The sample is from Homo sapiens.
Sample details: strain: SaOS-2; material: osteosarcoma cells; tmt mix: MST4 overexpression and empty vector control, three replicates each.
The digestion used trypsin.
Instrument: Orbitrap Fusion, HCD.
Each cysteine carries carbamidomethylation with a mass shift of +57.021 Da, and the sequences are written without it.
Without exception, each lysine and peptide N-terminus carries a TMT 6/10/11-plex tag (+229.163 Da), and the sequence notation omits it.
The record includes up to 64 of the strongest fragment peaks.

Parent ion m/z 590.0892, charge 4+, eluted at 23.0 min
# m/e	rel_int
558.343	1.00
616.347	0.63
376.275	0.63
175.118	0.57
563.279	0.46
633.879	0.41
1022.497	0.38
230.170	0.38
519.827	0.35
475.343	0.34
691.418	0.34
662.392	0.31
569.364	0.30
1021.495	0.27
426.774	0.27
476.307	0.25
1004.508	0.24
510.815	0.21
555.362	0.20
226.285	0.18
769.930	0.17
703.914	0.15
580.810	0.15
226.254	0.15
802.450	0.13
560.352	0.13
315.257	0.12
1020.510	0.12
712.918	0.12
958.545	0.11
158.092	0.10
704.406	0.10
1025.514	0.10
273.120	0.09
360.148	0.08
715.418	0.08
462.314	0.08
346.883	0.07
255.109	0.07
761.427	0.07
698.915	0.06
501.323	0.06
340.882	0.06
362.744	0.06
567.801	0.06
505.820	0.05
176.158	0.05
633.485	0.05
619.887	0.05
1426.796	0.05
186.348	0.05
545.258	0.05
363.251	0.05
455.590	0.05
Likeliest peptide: KHQVSVEGTNQTDVK (very strong)
Chemical formula: C93[13C]12H176N25[15N]3O32; Error: -1.8 ppm; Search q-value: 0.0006; From protein: Mediator of DNA damage checkpoint protein 1 (MDC1, Q14676); Organism: Homo sapiens
Peaks accounted for:
m/z 376.275: y1+
m/z 475.343: y2+
m/z 691.418: y4+
m/z 362.744: b2++
m/z 426.774: b3++
m/z 476.307: b4++
m/z 519.827: b5++
m/z 346.883: b5+++
m/z 569.364: b6++
m/z 633.879: b7++
m/z 662.392: b8++
m/z 712.918: b9++
m/z 769.930: b10++
m/z 802.450: y5-NH3+
m/z 510.815: b5-H2O++
m/z 560.352: b6-H2O++
m/z 703.914: b9-H2O++
m/z 704.406: b9-NH3++
m/z 761.427: b10-NH3++
m/z 255.109: int. GTN-H2O
m/z 273.120: int. GTN
m/z 230.170: cleaved tag